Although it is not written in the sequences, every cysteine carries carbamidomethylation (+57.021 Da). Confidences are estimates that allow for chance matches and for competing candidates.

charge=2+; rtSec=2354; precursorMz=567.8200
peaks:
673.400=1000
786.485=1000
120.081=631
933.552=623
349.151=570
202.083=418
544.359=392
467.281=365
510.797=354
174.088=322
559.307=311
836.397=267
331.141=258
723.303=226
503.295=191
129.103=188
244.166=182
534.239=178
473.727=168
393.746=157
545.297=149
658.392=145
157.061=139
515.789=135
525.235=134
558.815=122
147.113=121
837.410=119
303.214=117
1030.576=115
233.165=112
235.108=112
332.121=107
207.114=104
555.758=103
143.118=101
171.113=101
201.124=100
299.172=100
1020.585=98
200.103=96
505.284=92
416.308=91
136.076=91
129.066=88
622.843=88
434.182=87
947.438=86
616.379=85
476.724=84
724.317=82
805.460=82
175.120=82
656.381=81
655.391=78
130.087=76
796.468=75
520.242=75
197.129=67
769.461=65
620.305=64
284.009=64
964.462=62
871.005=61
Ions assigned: 147.113 = y1 +K, 303.214 = y2 +R, 544.359 = y4 +QL, 673.400 = y5 +E, 786.485 = y6 +L, 393.746 = y6++, 933.552 = y7 +F, 467.281 = y7++, 1020.585 = y8 +S, 510.797 = y8++, 202.083 = b2 +NS, 349.151 = b3 +F, 129.103 = y1-H2O, 130.087 = y1-NH3, 655.391 = y5-H2O, 769.461 = y6-NH3, 331.141 = b3-H2O, 332.121 = b3-NH3, 174.088 = a2, 558.815 = precursor-H2O++, 559.307 = precursor-NH3++, 207.114 = SF-CO internal, 235.108 = SF internal, 120.081 = immonium F
Suggested sequence: NSFLEQLRK [0.99]
Modified residues: none | Molecular formula: C50H83N15O15 | Calculated monoisotopic mass: 1133.6193 Da | Bonds covered: 7 of 8 | Protein match: D-aminoacyl-tRNA deacylase 1 (DTD1, Q8TEA8) | Species: Homo sapiens | Measured neutral mass: 1133.625 Da

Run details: The sample originates from Homo sapiens. Frag. method: HCD.